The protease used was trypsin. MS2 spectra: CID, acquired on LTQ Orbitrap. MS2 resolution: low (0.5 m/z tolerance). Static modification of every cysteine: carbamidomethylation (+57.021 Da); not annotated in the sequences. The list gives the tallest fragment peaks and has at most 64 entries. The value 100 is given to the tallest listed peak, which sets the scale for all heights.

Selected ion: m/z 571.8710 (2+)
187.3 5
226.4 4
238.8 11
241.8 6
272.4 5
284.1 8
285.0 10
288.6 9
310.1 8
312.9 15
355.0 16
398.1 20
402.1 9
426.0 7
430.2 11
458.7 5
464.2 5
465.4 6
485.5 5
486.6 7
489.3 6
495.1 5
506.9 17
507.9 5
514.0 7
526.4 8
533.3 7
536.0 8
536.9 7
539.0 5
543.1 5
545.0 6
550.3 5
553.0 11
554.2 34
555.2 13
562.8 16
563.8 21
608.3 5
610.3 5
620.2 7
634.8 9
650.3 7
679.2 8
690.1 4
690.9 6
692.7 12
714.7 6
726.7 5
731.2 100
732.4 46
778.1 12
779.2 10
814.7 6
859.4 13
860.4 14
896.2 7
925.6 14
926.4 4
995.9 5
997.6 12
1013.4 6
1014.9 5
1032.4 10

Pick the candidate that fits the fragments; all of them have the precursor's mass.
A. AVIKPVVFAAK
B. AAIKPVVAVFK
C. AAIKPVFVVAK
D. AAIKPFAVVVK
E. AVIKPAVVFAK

E fits best.

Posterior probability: 0.99
Interpreted peaks: 284.1 [b3], 430.2 [y8++], 464.2 [y4], 562.8 [parent-H2O++], 731.2 [y7], 859.4 [y8], 925.6 [b9], 926.4 [b9 isotope]